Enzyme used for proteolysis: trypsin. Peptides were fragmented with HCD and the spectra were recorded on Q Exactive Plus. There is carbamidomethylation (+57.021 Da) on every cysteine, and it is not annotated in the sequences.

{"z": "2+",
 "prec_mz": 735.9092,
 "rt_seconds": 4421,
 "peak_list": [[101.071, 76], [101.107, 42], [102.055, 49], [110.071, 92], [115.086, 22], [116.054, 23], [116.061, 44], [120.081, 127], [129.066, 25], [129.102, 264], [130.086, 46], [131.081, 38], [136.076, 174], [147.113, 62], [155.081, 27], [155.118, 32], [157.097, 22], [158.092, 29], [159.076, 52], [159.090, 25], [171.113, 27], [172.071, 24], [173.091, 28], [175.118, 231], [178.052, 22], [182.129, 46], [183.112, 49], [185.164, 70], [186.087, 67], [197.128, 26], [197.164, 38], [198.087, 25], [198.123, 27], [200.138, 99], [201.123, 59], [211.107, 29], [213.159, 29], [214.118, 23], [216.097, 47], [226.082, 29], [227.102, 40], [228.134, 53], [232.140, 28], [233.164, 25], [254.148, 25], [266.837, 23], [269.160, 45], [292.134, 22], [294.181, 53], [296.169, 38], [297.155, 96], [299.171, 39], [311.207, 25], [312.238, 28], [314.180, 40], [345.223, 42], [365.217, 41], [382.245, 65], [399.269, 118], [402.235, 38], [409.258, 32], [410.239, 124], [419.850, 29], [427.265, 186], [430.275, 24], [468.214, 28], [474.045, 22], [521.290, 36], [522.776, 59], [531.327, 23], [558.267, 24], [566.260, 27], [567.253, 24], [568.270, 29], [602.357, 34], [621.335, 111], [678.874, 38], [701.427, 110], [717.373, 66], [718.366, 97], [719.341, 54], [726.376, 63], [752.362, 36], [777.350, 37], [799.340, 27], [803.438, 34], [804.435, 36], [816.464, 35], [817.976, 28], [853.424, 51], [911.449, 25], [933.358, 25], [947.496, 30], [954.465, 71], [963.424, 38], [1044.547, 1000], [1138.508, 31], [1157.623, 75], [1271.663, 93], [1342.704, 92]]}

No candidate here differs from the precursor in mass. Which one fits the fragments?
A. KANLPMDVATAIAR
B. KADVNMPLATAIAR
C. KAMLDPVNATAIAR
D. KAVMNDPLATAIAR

A (KANLPMDVATAIAR). The matched b and y ions number 15 for A, 7 for B, 7 for C and 8 for D.

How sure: 99%
Fragment assignments: {"a1": 101.107, "internal-AT-H2O": 155.081, "y1-NH3": 158.092, "internal-VA": 171.113, "internal-AT": 173.091, "y1": 175.118, "b2-H2O": 182.129, "b2-NH3": 183.112, "internal-AN": 186.087, "b2": 200.138, "internal-NL": 228.134, "b3-H2O": 296.169, "b3-NH3": 297.155, "internal-ANL": 299.171, "b3": 314.180, "a4": 399.269, "b4-H2O": 409.258, "b4-NH3": 410.239, "b4": 427.265, "y4": 430.275, "y10^2+": 522.776, "y5": 531.327, "y6": 602.357, "y7": 701.427, "b7-H2O": 752.362, "y8": 816.464, "y9": 947.496, "y10": 1044.547, "y11": 1157.623, "y12": 1271.663, "y13": 1342.704}